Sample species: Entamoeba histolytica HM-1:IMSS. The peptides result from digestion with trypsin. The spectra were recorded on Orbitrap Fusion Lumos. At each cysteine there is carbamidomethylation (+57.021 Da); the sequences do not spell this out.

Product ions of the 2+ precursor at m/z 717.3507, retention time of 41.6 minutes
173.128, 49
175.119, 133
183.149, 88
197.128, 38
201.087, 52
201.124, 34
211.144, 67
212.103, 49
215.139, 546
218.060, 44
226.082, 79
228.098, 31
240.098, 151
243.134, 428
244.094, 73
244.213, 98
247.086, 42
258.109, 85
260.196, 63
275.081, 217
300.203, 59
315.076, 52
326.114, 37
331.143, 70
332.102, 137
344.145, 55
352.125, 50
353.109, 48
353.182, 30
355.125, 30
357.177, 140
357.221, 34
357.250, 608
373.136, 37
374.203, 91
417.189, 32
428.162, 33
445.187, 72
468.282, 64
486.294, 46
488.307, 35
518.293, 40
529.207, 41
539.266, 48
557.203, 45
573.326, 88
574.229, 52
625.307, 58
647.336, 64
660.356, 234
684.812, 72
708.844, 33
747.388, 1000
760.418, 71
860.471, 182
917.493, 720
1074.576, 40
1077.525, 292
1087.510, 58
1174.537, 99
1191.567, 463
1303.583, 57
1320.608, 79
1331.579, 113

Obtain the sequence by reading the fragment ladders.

The precursor ion at m/z 717.3507 carries charge 2+, so its neutral mass is 1432.687 Da.

y ladder as read from the C-terminus, with water plus a proton (19.018) as the base:
y2 260.196: +241.178 = possibly K + L/I (order not shown)
y3 357.250: +97.054 = P
y4 486.294: +129.044 = E
y5 573.326: +87.032 = S
y6 660.356: +87.030 = S
y7 747.388: +87.032 = S
y8 860.471: +113.083 = L/I
y9 917.493: +57.022 = G
y10 1077.525: +160.032 = C(+57.02)
y11 1191.567: +114.042 = N
y12 1320.608: +129.041 = E
What is left from the last y ion to MH+: 113.09 = L/I

b series (read from the N-terminus; start 1.007, a proton):
b2 243.134: +242.127 = possibly E + L/I, or K + N (order not shown)
b3 357.177: +114.043 = N
b5 574.229: +217.052 = possibly C(+57.02) + G (order not shown)

Partial sequence: LENCGLSSSEP<241.178>. L is written for L/I.

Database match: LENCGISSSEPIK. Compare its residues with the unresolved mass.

The gap of 241.178 is IK, calculated 241.179.
The peptide's calculated mass is 1432.687 Da.

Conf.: very strong, 99%
Annotation: 173.128: internal IS-CO; 183.149: internal PI-CO; 201.124: internal IS; 211.144: internal PI; 215.139: a2; 218.060: internal CG; 226.082: internal EN-H2O; 243.134: b2; 244.094: internal EN; 247.086: internal NC-CO; 260.196: y2; 275.081: internal NC; 331.143: internal CGI; 332.102: internal NCG; 357.177: b3; 357.250: y3; 445.187: internal NCGI; 468.282: y4-H2O; 486.294: y4; 539.266: y10²⁺; 557.203: b5-NH3; 573.326: y5; 574.229: b5; 660.356: y6; 708.844: parent-NH3²⁺; 747.388: y7; 860.471: y8; 917.493: y9; 1077.525: y10; 1174.537: y11-NH3; 1191.567: y11; 1303.583: y12-NH3; 1320.608: y12
Likely also present: EQISSAEENSNSIIENEKK (3+, m/z 717.01): 258.109: b2; 518.293: y4; 647.336: y5; 760.418: y6; 1074.576: y9